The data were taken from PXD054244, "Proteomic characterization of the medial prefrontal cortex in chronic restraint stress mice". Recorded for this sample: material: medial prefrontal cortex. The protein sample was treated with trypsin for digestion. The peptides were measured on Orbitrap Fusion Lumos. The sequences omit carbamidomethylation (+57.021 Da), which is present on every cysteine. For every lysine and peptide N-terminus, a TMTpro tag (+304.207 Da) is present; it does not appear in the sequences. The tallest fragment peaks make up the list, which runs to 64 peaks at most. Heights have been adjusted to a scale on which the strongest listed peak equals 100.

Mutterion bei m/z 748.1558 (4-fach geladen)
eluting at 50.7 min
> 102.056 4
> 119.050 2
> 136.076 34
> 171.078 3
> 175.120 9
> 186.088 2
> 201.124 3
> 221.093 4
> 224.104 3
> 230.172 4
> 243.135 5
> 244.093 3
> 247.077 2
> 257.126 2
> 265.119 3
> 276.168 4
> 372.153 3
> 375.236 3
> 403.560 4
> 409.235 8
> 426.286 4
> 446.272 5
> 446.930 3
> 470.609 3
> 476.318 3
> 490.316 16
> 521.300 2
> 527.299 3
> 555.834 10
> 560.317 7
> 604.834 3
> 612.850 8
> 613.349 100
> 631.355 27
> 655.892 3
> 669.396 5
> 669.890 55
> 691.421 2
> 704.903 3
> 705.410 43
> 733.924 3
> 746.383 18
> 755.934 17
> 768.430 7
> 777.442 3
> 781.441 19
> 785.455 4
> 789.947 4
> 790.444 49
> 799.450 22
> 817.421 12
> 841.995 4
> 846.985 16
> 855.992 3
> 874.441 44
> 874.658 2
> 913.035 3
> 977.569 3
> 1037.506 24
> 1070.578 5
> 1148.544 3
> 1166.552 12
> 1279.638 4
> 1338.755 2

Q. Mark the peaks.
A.
175.120	y1
276.168	y2
375.236	y3
446.272	y4
560.317	y5
631.355	y6
746.383	y7
817.421	y8
874.441	y9
1037.506	y10
1166.552	y11
1279.638	y12
426.286	b2++
490.316	b3++
555.834	b4++
613.349	b5++
669.890	b6++
705.410	b7++
755.934	b8++
799.450	b9++
855.992	b10++
1148.544	y11-H2O
604.834	b5-NH3++
790.444	b9-H2O++
846.985	b10-H2O++
186.088	internal AN
201.124	internal SL
221.093	internal YG
243.135	internal LE
244.093	internal GAD
247.077	internal MD
257.126	internal ANA
372.153	internal ADAN
102.056	immonium E
136.076	immonium Y

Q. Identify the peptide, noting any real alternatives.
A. KNQMDIATSLLEYGADANAVTR
Certainty: 0.99
Alternative assignments: none

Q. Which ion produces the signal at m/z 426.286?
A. At m/z 426.286: b2++, corresponding to the first 2 residues (KN), charge 2+.

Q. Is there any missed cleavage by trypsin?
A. The count is 1, after K1.

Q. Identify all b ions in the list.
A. b2, b3, b4, b5, b6, b7, b8, b9 and b10.